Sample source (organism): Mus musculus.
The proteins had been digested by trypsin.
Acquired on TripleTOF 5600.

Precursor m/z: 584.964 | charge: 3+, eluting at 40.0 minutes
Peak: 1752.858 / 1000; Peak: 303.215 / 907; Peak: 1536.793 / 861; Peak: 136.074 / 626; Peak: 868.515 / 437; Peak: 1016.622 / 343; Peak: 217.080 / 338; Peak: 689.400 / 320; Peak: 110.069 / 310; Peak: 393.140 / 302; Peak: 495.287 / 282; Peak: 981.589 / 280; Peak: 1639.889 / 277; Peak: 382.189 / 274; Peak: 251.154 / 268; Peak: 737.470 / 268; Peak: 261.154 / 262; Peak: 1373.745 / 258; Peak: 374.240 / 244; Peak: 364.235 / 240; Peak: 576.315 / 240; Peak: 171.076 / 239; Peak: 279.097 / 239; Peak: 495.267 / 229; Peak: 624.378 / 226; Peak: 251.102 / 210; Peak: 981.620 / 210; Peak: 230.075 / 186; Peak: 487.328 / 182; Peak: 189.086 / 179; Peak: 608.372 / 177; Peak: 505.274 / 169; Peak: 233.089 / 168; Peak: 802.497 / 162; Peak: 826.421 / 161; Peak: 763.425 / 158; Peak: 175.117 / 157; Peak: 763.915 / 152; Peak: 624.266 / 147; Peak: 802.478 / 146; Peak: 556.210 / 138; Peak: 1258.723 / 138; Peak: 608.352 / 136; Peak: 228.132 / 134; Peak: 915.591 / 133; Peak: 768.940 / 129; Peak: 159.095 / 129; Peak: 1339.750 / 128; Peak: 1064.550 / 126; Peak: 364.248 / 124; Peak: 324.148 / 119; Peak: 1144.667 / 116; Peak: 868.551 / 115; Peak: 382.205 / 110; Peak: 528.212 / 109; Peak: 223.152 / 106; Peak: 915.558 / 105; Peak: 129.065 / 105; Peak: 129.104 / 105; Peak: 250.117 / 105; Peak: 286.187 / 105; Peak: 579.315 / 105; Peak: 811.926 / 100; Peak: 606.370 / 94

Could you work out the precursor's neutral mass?
Computed: 1751.870 Da. Method: (m/z − 1.00728) × 3.

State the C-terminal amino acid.
Lysine, symbol K.

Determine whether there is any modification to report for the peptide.
No, none to report.

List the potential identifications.
TDYDNYIMIHLINK (99%)

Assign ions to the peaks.
110.069	H immonium
129.104	y(1)-H2O
136.074	Y immonium
189.086	a(2)
217.080	b(2)
261.154	y(2)
364.235	int(IHL)
374.240	y(3)
382.189	int(MIH)
393.140	int(YDN)
487.328	y(4)
556.210	int(YDNY)
624.378	y(5)
737.470	y(6)
826.421	y(13)++
868.515	y(7)
981.589	y(8)
1144.667	y(9)
1373.745	y(11)
1536.793	y(12)
1752.858	p
Apparently also in the isolation window: INGEWHTIILASDKR (3+, m/z 584.97): y(2) 303.215, y(4) 505.274, y(5) 576.315, y(6) 689.400, y(7) 802.478, b(9) 1064.550, y(11) 1339.750